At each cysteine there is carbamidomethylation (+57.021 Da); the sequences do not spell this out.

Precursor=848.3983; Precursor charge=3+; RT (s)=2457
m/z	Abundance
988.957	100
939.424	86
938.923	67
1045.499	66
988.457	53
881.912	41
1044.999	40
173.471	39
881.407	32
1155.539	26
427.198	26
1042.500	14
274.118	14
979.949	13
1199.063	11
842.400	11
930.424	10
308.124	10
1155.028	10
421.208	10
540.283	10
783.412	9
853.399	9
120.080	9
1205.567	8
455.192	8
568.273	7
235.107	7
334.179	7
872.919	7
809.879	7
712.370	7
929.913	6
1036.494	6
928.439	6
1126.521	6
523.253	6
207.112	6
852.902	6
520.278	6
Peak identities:
  120.080 immonium F
  207.112 a2
  235.107 b2
  274.118 b3-H2O
  308.124 int(SGY)
  421.208 int(SGYL)
  427.198 a4
  455.192 b4
  540.283 a5
  568.273 b5
  712.370 y7
  783.412 y8
  842.400 p-H2O^3
  852.902 y15^2
  853.399 y15^2+i
  881.407 y16^2
  881.912 y16^2+i
  929.913 y17-H2O^2
  930.424 y17-NH3^2
  938.923 y17^2
  939.424 y17^2+i
  979.949 y18-NH3^2
  988.457 y18^2
  988.957 y18^2+i
  1036.494 y19-NH3^2
  1042.500 y10
  1044.999 y19^2
  1045.499 y19^2+i
  1126.521 y20^2
  1155.028 y21^2
  1155.539 y21^2+i
  1205.567 y11
Leading candidate: FSGYLVDGSFQHYCVANAAHATK 99%
Mods: only the fixed ones
Elemental formula: C114H163N31O34S
Mass error: +1.2 ppm
Protein's organism: Schizosaccharomyces japonicus
Order not shown by the fragments: F1-S2, S9-H12, C14-V15, N17-K23

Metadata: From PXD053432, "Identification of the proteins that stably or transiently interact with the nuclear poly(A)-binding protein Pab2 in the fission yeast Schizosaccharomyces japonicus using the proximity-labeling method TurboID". Organism: Schizosaccharomyces japonicus. Cells lysed in RIPA buffer; biotinylated proteins captured on streptavidin beads, trypsin-digested, desalted on SOLAµ plates; label-free nanoLC-MS/MS (Easy-nLC 1200, 60-min C18 gradient) on Orbitrap Fusion; MaxQuant search. Recorded for this sample: material: vegetative cells; genotype: Pab2-TurboID fusion; treatment: bait: Pab2-TurboID proximity labeling; extract: streptavidin enrichment of biotinylated proteins. The protein sample was treated with trypsin for digestion. The fragmentation method was HCD, and the measurements were made on Orbitrap Fusion.